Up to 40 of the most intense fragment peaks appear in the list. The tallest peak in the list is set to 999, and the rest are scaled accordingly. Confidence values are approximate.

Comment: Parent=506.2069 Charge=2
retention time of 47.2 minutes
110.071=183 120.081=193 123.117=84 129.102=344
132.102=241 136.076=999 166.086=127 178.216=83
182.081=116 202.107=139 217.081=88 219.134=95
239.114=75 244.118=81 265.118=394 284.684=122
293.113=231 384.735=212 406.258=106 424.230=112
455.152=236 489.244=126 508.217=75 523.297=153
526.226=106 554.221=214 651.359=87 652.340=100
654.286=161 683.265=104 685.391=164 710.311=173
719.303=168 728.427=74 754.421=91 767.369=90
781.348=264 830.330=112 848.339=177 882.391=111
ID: YEDDSHVF [0.99]
PTMs: none; Error: +1.1 ppm; Share of listed intensity explained: 43%; Bond coverage: 4 of 7; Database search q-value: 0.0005; Protein: Intracellular hyaluronan-binding protein 4 (HABP4, Q5JVS0); Position in protein: 339-346; Organism: Homo sapiens; Neutral mass: 1010.399 Da; Order not shown by the fragments: S5-V7
Fragment annotation: 110.071 immonium H; 120.081 immonium F; 136.076 immonium Y; 166.086 y1; 265.118 a2; 293.113 b2; 455.152 internal DDSH; 489.244 y4; 719.303 y6; 830.330 y7-H2O; 848.339 y7

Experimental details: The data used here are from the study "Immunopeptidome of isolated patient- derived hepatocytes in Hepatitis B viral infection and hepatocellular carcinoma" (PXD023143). The sample originates from Homo sapiens. Conditions of this sample: extract: HLA-I bound peptides (immunoprecipitation). Protease: none. Peptides were fragmented with HCD and the spectra were recorded on Orbitrap Fusion Lumos.